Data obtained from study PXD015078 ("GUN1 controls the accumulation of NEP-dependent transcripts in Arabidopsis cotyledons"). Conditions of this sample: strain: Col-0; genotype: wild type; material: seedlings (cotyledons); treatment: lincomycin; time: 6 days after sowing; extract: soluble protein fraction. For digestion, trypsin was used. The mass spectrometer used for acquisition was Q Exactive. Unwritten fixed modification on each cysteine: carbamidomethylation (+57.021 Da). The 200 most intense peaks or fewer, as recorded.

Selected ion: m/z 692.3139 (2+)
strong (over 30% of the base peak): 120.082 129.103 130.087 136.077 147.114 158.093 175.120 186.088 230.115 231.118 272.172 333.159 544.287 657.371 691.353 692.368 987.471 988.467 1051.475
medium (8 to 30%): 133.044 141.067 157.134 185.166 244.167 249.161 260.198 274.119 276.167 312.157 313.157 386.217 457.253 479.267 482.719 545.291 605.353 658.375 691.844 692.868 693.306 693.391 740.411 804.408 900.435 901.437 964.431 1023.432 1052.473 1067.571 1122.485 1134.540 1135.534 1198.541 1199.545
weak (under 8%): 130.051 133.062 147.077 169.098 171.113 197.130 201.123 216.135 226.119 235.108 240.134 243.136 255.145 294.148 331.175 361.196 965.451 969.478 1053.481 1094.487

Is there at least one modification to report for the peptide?
Yes, the following: oxidation on M6.

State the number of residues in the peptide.
12 residues.

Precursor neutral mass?
The expression (m/z − 1.00728) × 2 evaluates to 1382.613 Da.

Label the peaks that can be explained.
175.12 y1 | 272.17 y2 | 386.22 y3 | 457.25 y4 | 544.29 y5 | 657.37 y6 | 804.41 y7 | 964.43 y8 | 482.72 y8++ | 1051.48 y9 | 1198.54 y10 | 186.09 b2 | 333.16 b3 | 255.15 y2-NH3 | 740.41 y7-CH4SO | 900.44 y8-CH4SO | 987.47 y9-CH4SO | 1134.54 y10-CH4SO | 158.09 a2 | 201.12 int. LS | 235.11 int. FS | 120.08 immonium F | 133.04 immonium C(cam) | 545.29 y5 13C | 658.38 y6 13C | 901.44 y8-CH4SO 13C | 988.47 y9-CH4SO 13C | 1052.47 y9 13C | 1053.48 y9 13C2 | 1135.53 y10-CH4SO 13C | 1199.55 y10 13C

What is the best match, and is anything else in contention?
NAFSCM[Oxidation]LSANPR 99%